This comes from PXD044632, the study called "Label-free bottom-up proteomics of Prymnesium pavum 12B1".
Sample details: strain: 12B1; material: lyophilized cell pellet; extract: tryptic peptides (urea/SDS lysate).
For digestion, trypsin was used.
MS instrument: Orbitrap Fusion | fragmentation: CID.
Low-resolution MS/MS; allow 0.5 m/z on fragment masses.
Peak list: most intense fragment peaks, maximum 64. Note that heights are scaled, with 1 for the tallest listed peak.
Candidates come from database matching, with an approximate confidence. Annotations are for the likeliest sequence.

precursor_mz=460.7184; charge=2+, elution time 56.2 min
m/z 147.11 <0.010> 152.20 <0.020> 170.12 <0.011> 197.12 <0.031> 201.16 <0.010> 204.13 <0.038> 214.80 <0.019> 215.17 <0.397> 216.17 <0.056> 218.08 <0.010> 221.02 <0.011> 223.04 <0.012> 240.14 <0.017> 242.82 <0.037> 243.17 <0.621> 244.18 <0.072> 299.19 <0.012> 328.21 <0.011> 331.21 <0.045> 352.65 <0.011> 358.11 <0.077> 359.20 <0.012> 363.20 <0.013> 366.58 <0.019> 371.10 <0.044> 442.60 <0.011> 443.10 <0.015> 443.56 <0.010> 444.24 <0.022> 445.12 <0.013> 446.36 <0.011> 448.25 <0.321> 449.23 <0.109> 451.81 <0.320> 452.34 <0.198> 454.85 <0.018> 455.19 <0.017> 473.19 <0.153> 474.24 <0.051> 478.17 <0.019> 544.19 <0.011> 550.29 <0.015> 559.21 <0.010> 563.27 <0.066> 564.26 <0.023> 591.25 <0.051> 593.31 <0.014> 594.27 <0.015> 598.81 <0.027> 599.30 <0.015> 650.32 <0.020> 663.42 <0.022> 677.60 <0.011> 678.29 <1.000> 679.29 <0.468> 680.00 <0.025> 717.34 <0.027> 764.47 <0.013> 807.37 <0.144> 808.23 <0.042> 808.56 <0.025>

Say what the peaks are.
y2 at 204.13; y4 at 448.25; y5 at 563.27; y6 at 678.29; y7 at 807.37; b2 at 243.17; b3 at 358.11; b4 at 473.19; b6 at 717.34; a2 at 215.17; precursor-H2O++ at 451.81; b3 isotope at 359.20; y4 isotope at 449.23; b4 isotope at 474.24; y5 isotope at 564.26; y6 isotope at 679.29; y7 isotope at 808.23

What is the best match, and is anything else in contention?
LEDDPFGK, 0.99

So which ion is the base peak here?
The ion y6 gives the peak at m/z 678.29; it corresponds to the last 6 residues (DDPFGK), charge 1+.

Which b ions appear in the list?
b2, b3, b4 and b6.

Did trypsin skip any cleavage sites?
No missed cleavages.